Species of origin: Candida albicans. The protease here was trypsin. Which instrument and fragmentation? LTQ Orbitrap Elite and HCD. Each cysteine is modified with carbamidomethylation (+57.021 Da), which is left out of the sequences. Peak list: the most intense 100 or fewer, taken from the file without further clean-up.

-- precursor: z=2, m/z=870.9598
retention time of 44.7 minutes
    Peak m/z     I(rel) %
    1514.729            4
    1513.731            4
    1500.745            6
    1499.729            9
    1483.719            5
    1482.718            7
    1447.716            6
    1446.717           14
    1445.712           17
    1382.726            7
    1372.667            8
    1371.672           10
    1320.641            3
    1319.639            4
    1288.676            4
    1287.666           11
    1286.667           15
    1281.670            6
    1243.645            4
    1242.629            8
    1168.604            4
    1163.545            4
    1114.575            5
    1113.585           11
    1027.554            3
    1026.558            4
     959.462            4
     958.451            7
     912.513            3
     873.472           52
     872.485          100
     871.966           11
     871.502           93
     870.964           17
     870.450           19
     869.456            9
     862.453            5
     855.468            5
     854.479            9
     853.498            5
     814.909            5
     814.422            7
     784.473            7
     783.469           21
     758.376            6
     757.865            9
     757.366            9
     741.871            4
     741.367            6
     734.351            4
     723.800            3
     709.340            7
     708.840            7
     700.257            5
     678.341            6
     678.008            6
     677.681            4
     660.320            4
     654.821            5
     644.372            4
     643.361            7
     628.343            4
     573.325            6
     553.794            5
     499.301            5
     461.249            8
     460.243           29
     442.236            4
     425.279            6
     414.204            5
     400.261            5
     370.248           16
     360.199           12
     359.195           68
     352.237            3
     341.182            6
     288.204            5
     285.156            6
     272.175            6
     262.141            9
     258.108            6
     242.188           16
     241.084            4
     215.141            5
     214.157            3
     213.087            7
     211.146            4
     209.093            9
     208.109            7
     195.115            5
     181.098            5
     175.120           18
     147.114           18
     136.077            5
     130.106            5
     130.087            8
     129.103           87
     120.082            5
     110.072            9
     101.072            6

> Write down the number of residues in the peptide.
Number of residues: 15.

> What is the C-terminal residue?
Lysine, K.

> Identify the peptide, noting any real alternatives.
- LKQEESNEPLLTPDK | very strong

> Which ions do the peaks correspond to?
imm(Q) at 101.07 | y1-H2O at 129.10 | y1-NH3 at 130.09 | y1-H2O 13C at 130.11 | y1 at 147.11 | b2 at 242.19 | y2 at 262.14 | y3-H2O at 341.18 | b3-H2O at 352.24 | y3 at 359.20 | y3 13C at 360.20 | b3 at 370.25 | internal PLLT at 425.28 | y4-H2O at 442.24 | y4 at 460.24 | y4 13C at 461.25 | y5 at 573.33 | y13-H2O++ at 741.37 | y13-H2O++ 13C at 741.87 | y7 at 783.47 | y7 13C at 784.47 | y14++ at 814.42 | parent-NH3++ at 862.45 | parent++ at 870.96 | y8 at 912.51 | b8 at 958.45 | b8 13C at 959.46 | y9 at 1026.56 | y9 13C at 1027.55 | y10 at 1113.59 | y11 at 1242.63 | b11 at 1281.67 | y12 at 1371.67 | y12 13C at 1372.67 | b12 at 1382.73 | y13-NH3 at 1482.72 | y13-NH3 13C at 1483.72 | y13 at 1499.73

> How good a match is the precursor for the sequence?
The mass error is +6.3 ppm, as the calculated m/z is 870.9543.